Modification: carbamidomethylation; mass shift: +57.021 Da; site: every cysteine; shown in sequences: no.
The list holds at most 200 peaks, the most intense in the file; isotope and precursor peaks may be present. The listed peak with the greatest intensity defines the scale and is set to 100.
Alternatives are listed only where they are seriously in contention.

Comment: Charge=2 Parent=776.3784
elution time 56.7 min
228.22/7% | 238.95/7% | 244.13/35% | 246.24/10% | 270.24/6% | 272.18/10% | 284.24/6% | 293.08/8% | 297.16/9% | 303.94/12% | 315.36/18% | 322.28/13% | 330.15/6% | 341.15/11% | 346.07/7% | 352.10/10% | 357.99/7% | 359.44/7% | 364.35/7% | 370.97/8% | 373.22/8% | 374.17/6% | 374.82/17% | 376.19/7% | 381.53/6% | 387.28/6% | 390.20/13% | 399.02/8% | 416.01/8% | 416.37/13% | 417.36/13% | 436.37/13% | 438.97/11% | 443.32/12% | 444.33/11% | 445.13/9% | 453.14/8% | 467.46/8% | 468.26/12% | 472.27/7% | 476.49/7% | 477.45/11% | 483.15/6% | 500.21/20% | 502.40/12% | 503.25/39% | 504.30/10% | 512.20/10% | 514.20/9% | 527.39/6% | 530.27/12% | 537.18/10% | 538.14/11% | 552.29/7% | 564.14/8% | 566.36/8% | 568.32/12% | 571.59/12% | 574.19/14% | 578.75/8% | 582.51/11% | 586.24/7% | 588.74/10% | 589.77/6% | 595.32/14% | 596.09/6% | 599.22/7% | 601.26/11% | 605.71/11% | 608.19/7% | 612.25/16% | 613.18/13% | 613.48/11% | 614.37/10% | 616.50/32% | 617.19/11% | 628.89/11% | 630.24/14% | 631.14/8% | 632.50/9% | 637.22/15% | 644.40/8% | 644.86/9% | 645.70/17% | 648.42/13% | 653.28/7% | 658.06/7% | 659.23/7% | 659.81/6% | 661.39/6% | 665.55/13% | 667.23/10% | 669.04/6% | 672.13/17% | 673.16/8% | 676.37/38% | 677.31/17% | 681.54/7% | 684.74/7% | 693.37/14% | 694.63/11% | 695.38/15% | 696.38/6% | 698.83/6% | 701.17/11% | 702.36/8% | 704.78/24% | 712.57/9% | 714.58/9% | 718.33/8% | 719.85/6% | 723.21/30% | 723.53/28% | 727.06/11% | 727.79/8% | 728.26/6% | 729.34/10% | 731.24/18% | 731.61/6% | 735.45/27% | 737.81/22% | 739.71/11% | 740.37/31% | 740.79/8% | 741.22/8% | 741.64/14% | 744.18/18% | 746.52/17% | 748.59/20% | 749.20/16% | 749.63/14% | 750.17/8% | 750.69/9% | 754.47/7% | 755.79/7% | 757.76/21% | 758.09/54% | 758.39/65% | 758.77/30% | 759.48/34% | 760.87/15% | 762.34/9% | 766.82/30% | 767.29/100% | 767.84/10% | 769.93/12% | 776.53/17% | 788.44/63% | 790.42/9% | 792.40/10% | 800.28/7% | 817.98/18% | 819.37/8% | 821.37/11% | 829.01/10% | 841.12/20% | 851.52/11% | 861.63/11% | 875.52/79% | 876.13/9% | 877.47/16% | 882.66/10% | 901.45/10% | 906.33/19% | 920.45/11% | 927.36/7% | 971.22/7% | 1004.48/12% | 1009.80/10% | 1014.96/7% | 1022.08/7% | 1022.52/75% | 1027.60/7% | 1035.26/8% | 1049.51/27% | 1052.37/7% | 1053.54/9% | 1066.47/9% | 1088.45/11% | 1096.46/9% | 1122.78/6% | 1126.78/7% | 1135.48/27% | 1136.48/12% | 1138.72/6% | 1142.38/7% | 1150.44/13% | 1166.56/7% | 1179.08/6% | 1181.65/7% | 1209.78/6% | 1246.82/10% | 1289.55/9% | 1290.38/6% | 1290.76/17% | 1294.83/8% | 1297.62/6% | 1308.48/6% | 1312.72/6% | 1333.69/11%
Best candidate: LSSEIM[+15.9949]SGDLSTAPK 0.99
Monoisotopic mass: 1550.7498 Da
Precursor mass error: -4.9 ppm
Intensity explained: 23%
Cleavages seen: 11 of 14
From protein: UDP-galactopyranose mutase C-terminal domain-containing protein (AB1Y20_004408, A0AB34IYR0)
Position in protein: 47-61
Species: Prymnesium parvum
Precursor neutral mass: 1550.742 Da
Fragment annotation: 767.29: precursor-H2O++; 875.52: y9+; 1022.52: y10+; 788.44: y8+; 503.25: y5+; 676.37: y13++; 244.13: y2+; 616.50: y6+; 1049.51: b10+; 315.36: y3+; 677.31: b6+; 416.37: y4+; 530.27: b5+; 1004.48: y10-H2O+; 1333.69: y13-H2O+; 821.37: b8+; 504.30: y5+ 13C; 270.24: b3-H2O+; 719.85: y14++

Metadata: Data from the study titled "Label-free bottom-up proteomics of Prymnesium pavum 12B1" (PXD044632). The sample was obtained from Prymnesium parvum. The sample: strain: 12B1; material: lyophilized cell pellet; extract: tryptic peptides (urea/SDS lysate). Digest: trypsin. MS2 spectra: CID, acquired on Orbitrap Fusion. Fragment m/z values are accurate only to about 0.5.